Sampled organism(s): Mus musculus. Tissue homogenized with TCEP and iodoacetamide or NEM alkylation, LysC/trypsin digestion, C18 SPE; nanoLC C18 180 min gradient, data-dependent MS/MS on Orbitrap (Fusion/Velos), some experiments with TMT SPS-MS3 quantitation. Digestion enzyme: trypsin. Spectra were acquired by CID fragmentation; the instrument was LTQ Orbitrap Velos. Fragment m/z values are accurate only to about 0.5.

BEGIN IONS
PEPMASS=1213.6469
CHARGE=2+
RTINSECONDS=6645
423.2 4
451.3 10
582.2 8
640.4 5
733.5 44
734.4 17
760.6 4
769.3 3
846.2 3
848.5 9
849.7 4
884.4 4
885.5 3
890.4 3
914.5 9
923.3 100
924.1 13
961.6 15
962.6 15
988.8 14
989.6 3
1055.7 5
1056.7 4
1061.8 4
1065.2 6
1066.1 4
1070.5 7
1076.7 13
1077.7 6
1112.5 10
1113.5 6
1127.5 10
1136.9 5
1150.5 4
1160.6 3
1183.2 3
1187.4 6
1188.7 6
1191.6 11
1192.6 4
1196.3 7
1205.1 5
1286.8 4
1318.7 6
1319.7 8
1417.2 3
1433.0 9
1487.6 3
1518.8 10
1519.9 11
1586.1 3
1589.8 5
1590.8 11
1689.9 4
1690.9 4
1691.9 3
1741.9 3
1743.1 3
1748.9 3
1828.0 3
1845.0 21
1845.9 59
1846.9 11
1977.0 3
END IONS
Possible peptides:
- [Acetyl]-MNYMPGTASLIEDIDK[TMT6plex]K[TMT6plex], probability 99%
Chemical formula: C101[13C]8H178N22[15N]2O33S2
Calculated mass: 2425.2639 Da
Precursor error: +6.3 ppm
Matched intensity: 54%
Protein match: U6 snRNA-associated Sm-like protein LSm1 (Lsm1, Q8VC85)
Protein's organism: Mus musculus
Peaks accounted for: 423.2: a3+, 451.3: b3+, 582.2: b4+, 733.5: y2+, 734.4: y2+ 13C, 846.2: y11++, 848.5: y3+, 849.7: y3+ 13C, 890.4: b8-H2O+, 914.5: y13-H2O++ or y13-NH3++, 923.3: y13++, 961.6: y4+, 988.8: y14++, 1076.7: y5+, 1077.7: y5+ 13C, 1127.5: y16++, 1188.7: y6-NH3+, 1318.7: y7+, 1518.8: y9+, 1519.9: y9+ 13C, 1589.8: y10+, 1828.0: y13-NH3+, 1845.0: y13+